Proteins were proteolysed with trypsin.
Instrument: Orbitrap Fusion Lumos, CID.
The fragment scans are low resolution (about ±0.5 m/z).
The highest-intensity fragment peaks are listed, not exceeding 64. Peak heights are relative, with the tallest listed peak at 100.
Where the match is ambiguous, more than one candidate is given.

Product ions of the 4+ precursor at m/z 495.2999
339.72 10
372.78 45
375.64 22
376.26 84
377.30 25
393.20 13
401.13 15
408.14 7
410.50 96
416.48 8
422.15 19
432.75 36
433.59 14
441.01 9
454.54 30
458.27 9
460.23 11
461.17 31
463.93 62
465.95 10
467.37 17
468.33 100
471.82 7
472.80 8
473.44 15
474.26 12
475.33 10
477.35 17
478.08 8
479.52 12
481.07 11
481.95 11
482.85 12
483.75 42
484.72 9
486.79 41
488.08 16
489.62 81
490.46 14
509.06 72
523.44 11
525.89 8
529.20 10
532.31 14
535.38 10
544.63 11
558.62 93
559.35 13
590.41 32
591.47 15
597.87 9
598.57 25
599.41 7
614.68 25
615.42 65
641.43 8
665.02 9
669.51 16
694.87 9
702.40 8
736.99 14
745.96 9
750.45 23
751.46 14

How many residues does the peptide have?
It has 10 residues.

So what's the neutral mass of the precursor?
Result 1977.170 Da; calc: (m/z − 1.00728) × 4.

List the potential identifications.
[TMT6plex]-K[TMT6plex]YEHVLC[Carbamidomethyl]TLK[TMT6plex], good, 95%

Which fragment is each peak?
372.78 b5^3; 376.26 y1; 377.30 y1 iso1; 410.50 y8^3 or b6^3; 432.75 y5^2; 472.80 y6-H2O^2; 481.95 y6^2; 509.06 b4^2; 558.62 b5^2; 590.41 y3; 591.47 y3 iso1; 694.87 b7^2; 750.45 y4 or b2

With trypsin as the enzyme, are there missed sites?
After K1; 1 in total.